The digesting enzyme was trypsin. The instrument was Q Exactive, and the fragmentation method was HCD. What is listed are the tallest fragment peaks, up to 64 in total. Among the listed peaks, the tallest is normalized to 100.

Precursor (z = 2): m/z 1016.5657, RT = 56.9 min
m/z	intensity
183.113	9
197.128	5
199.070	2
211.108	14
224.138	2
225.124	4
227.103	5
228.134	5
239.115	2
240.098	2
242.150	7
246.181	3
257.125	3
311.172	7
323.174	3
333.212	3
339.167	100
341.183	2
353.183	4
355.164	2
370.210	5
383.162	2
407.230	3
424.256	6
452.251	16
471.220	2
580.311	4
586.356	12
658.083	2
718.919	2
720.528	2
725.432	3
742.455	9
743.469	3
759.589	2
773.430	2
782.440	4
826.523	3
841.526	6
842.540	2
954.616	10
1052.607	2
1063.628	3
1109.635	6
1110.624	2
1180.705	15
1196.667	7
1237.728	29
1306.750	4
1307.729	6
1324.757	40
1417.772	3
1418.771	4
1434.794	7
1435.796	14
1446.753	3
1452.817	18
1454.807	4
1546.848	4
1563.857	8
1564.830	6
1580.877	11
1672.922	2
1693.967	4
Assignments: 246.181: y2 | 333.212: y3 | 586.356: y6 | 742.455: y7 | 841.526: y8 | 954.616: y9 | 1180.705: y11 | 1237.728: y12 | 1324.757: y13 | 1452.817: y14 | 1580.877: y15 | 1693.967: y16 | 211.108: b2 | 339.167: b3 | 452.251: b4 | 580.311: b5 | 725.432: y7-17 | 1306.750: y13-18 | 1307.729: y13-17 | 1434.794: y14-18 | 1435.796: y14-17 | 1563.857: y15-17 | 183.113: a2 | 311.172: a3 | 424.256: a4 | 227.103: internal PE | 228.134: internal VQ | 242.150: internal QL | 257.125: internal QQ | 341.183: internal PGVS | 370.210: internal QLQ
Hits:
1. [-17.0265]-QVQLQQSGPELVRPGVSVK (firm, 99%)
Mods: cyclisation to pyroglutamate on the N-terminus
Elemental formula: C89H150N26O28
Theoretical neutral mass: 2031.1113 Da
Precursor mass error: +2.7 ppm
Cleavages seen: 13 of 18
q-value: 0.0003
Order not shown by the fragments: Q1-V2, P9-E10, P14-V16, V18-K19